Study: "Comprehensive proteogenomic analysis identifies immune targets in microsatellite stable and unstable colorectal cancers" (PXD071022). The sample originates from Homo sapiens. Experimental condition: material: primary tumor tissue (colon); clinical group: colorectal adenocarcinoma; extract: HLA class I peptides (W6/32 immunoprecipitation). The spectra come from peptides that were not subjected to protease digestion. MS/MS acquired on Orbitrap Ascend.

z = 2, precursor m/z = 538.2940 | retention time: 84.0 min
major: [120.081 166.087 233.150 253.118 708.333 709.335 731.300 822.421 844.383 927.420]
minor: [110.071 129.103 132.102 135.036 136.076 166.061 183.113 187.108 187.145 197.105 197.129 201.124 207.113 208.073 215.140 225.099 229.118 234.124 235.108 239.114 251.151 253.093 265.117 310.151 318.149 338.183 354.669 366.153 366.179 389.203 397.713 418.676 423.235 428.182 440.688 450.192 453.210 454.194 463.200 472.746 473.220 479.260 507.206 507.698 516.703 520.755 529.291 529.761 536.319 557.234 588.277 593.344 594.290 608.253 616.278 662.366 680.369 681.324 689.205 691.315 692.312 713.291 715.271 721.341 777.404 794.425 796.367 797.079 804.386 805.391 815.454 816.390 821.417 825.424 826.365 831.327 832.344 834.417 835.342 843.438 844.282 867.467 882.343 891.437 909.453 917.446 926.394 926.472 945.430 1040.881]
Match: THALLGSYTL
Assignment confidence: 99%
Could also be: none close
Elemental formula: C49H78N12O15; Protein: Band 4.1-like protein 2 (EPB41L2, O43491); Residues: 332-341; Neutral mass: 1074.573 Da; Stretches of unproven order: T1-H2
Fragment ions: 110.07 immonium H, 132.10 y1, 136.08 immonium Y, 215.14 y2-H2O, 233.15 y2, 239.11 b2, 310.15 b3, 423.24 b4, 472.75 b9++, 529.29 parent-H2O++, 536.32 b5, 593.34 b6, 662.37 b7-H2O, 680.37 b7, 825.42 b8-H2O, 843.44 b8, 926.47 b9-H2O
Further peaks fit a co-eluting peptide: IHDLDNISF, charge 2, m/z 537.27; its peaks: 166.09 y1, 251.15 b2, 253.12 y2, 366.18 b3, 479.26 b4, 594.29 b5, 708.33 b6, 821.42 b7